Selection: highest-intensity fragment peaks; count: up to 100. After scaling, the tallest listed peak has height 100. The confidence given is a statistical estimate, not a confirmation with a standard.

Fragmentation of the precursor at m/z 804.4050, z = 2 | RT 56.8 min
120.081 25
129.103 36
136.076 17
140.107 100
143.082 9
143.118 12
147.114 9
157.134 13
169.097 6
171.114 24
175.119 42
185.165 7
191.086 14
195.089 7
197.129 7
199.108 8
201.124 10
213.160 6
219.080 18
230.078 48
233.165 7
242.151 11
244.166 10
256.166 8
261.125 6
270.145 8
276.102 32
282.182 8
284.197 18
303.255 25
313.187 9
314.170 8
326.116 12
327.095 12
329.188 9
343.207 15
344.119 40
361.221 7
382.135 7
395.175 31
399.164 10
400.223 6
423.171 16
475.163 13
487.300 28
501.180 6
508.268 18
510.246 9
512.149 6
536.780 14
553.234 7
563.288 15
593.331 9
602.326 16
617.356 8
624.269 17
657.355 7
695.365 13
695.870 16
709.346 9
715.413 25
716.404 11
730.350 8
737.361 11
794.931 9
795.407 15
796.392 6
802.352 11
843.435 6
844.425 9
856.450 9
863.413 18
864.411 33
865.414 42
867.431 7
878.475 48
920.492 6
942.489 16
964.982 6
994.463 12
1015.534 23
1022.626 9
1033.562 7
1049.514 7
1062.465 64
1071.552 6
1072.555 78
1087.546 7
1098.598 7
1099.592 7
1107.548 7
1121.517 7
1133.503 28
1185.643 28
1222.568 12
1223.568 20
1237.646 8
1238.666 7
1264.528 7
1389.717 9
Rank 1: SMGFIGHYLDQK[+56.0262]R [85%]
Modified residues: propionylation on K12; Formula: C72H110N20O20S; Precursor mass error: +1.8 ppm; Explained intensity: 34%; Bonds covered: 10 of 12; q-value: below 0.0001; Protein's organism: Homo sapiens; Measured neutral mass: 1606.795 Da
Identified fragments: 175.119 y1 | 487.300 y3 | 602.326 y4 | 715.413 y5 | 878.475 y6 | 1015.534 y7 | 508.268 y7++ | 1072.555 y8 | 536.780 y8++ | 1185.643 y9 | 593.331 y9++ | 1389.717 y11 | 695.365 y11++ | 219.080 b2 | 276.102 b3 | 423.171 b4 | 1121.517 b10 | 191.086 a2 | 395.175 a4 | 795.407 prec-H2O++ | 120.081 imm F | 136.076 imm Y | 695.870 y11++ M+1

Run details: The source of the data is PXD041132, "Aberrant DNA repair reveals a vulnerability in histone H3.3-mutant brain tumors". In terms of species, the sample is from Homo sapiens. Experimental condition: strain: U2OS; material: cells (histone gel bands from total extract). For digestion, trypsin was used. Precursors were fragmented using HCD; instrument: Q Exactive HF.